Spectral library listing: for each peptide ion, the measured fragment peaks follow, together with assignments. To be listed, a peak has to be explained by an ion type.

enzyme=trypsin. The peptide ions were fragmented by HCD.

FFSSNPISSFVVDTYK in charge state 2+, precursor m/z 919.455
<pre>
> 120.080 = 39 "immonium F"
> 267.149 = 59 "a2"
> 295.144 = 27 "b2"
> 382.178 = 12 "b3"
> 411.226 = 20 "y3"
> 526.247 = 21 "y4"
> 625.314 = 22 "y5"
> 871.448 = 16 "y7"
> 958.491 = 21 "y8"
> 1045.510 = 41 "y9"
> 1158.584 = 17 "y10"
> 1255.648 = 100 "y11"
</pre>
Confidence: 0.99